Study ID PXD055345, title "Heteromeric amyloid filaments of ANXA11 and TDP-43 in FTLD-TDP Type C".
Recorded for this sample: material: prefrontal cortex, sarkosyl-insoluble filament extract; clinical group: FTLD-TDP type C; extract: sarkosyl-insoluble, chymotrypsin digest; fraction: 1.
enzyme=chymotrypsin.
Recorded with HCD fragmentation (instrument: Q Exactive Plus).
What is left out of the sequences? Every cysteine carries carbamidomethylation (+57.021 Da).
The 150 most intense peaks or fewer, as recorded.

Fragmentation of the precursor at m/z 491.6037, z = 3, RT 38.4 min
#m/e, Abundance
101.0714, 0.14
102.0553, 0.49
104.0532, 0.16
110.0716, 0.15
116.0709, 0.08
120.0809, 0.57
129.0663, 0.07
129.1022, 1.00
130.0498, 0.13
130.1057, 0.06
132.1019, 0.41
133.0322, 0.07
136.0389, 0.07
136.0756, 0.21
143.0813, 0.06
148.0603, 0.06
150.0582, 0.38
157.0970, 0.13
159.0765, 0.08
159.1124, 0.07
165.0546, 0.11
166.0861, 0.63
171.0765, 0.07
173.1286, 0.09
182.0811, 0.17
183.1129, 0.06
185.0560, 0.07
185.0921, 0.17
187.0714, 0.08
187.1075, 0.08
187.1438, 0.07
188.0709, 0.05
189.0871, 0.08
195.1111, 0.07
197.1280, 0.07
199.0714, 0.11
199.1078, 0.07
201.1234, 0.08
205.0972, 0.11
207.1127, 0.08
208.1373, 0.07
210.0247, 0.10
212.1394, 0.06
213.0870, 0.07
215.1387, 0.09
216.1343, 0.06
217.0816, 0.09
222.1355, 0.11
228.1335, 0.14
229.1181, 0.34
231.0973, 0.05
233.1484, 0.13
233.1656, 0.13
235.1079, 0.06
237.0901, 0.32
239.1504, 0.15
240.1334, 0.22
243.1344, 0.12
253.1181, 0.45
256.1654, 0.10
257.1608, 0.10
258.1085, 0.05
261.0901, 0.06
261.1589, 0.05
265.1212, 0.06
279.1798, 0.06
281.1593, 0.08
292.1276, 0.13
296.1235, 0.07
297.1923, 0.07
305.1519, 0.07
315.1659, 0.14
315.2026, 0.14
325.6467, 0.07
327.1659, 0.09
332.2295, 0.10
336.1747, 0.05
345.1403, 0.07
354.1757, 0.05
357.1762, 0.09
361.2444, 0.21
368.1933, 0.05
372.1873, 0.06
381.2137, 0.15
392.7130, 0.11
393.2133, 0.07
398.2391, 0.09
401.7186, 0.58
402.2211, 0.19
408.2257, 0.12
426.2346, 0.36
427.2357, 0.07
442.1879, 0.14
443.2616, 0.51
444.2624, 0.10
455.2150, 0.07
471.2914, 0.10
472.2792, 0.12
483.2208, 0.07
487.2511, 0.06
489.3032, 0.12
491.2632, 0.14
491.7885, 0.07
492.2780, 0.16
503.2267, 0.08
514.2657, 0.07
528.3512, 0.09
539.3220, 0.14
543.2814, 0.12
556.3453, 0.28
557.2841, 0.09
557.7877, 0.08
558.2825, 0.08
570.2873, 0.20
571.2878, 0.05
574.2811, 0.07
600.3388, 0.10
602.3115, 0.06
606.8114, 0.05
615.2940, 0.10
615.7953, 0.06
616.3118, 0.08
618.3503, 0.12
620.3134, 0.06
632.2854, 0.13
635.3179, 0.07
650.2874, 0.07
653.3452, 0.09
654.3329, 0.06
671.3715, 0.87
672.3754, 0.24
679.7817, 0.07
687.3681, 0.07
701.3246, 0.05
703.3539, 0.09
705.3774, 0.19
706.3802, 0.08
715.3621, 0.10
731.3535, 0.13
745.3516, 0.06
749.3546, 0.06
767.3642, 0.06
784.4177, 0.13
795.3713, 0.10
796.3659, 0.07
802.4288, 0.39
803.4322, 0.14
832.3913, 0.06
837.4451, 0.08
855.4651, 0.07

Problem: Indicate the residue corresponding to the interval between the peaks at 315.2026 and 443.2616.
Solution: They sit 128.0590 apart, and that matches glutamine (Q) (residue mass 128.0586).

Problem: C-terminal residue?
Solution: Leucine or isoleucine, L/I.

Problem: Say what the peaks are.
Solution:
  132.1019 y1
  233.1484 y2
  361.2444 y3
  489.3032 y4
  618.3503 y5
  705.3774 y6
  802.4288 y7
  401.7186 y7++
  216.1343 b2
  315.2026 b3
  443.2616 b4
  222.1355 b4++
  556.3453 b5
  671.3715 b6
  855.4651 b8
  215.1387 y2-H2O
  471.2914 y4-H2O
  472.2792 y4-NH3
  600.3388 y5-H2O
  687.3681 y6-H2O
  784.4177 y7-H2O
  392.7130 y7-H2O++
  199.1078 b2-NH3
  297.1923 b3-H2O
  426.2346 b4-NH3
  539.3220 b5-NH3
  837.4451 b8-H2O
  528.3512 a5
  315.1659 int. SVQ
  345.1403 int. SEQ
  357.1762 int. QID
  487.2511 int. EQKT
  570.2873 int. PSEQK
  101.0714 Imm-Q
  102.0553 Imm-E
  393.2133 y7-H2O++ 13C
  402.2211 y7++ 13C
  427.2357 b4-NH3 13C
  444.2624 b4 13C
  571.2878 int. PSEQK 13C
  672.3754 b6 13C
  706.3802 y6 13C
  803.4322 y7 13C

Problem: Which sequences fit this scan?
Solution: KSVQIDPSEQKTL, 0.99

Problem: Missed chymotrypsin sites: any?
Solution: None were missed.

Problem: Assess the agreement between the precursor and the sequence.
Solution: The calculated m/z is 491.6034, so the error is +0.7 ppm.